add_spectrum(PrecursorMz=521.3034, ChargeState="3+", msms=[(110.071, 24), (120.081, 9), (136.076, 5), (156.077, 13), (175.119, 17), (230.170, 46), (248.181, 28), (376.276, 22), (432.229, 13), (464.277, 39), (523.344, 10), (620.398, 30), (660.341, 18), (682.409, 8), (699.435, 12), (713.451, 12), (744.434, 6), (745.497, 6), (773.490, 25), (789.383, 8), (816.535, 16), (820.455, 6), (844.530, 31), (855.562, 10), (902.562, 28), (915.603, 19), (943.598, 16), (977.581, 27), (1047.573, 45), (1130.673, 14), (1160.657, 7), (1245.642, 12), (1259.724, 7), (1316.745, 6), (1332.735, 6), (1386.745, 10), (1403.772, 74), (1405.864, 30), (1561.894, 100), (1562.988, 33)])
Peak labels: y1 +R (175.12) | y6 (902.56) | y8 +LD (1130.67) | b2 +(tmt)-SD (432.23) | b4 +LD (660.34) | b5 +E (789.38) | b7 +LK(tmt) (1259.72) | b8 +G (1316.75) | prec (1561.89) | tag ion (230.17)
Plausible peptides:
1. (tmt)-SDLDELK(tmt)GAR	0.85
PTMs: a TMT 6/10/11-plex tag on the N-terminus and a TMT 6/10/11-plex tag on K7 | Calculated monoisotopic mass: 1560.8877 Da | Error: +0.4 ppm | Share of listed intensity explained: 30% | Bonds covered: 6 of 9 | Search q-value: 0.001 | From protein: Protein phosphatase 1 regulatory subunit 7 (PPP1R7, Q15435) | Species: Homo sapiens | Cleavage: one end was not made by the enzyme | Order not fixed by the main ion series: S1-D2, L3-D4, L6-K7

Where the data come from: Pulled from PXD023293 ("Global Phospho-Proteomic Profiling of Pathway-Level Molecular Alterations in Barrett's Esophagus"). Material from Homo sapiens was analysed. Sample details: material: esophageal biopsy; multiplexed: Barrett's esophagus, paired adjacent normal and non-Barrett's control biopsies. Protease used: trypsin. Recorded on Q Exactive HF-X. These are deconvoluted peaks, so an ion of higher charge, the precursor included, can appear at its 1+ m/z.